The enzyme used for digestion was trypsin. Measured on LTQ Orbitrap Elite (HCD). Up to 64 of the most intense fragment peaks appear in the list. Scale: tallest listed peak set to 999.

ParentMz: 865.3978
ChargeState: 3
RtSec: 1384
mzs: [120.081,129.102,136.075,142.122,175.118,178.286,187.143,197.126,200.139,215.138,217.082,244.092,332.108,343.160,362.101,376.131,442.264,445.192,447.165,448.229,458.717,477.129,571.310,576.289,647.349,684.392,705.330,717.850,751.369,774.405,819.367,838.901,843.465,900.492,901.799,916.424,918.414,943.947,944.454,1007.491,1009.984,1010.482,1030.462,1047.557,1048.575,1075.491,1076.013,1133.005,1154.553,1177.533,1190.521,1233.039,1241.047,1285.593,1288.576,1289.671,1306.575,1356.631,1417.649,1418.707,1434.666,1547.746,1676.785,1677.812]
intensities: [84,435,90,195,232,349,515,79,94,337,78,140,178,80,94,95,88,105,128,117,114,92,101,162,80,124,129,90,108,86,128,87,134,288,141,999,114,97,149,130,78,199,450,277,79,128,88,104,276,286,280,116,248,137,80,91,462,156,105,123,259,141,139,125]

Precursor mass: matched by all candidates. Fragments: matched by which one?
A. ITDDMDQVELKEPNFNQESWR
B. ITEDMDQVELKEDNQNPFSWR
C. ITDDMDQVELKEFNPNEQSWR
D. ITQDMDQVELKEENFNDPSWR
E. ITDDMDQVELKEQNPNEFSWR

Answer: C
How many b and y ions does each candidate match? 19 for A, 5 for B, 23 for C, 5 for D and 17 for E.

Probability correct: 99%
What each peak is: 120.081: imm F, 175.118: y1, 187.143: a2, 197.126: b2-H2O, 215.138: b2, 217.082: internal-TD, 244.092: internal-DQ, 332.108: internal-TDD, 343.160: internal-DQV, 362.101: internal-DDM, 445.192: b4, 448.229: y3, 458.717: y7 2+, 477.129: internal-DDMD, 576.289: y4, 705.330: y5, 717.850: y11 2+, 819.367: y6, 838.901: y13 2+, 916.424: y7, 943.947: y15-NH3 2+, 944.454: y15-NH3 2+ isotope, 1009.984: y16 2+, 1030.462: y8, 1075.491: y17 2+, 1133.005: y18 2+, 1177.533: y9, 1190.521: y19 2+, 1241.047: y20 2+, 1288.576: y10-H2O, 1306.575: y10, 1417.649: b12, 1434.666: y11, 1547.746: y12, 1676.785: y13
Probably mixed in: IAKEEIFGPVQQIMK, charge 2, m/z 865.98; its peaks: 442.264: b4, 571.310: b5, 647.349: y5, 684.392: b6, 900.492: y8, 1047.557: y9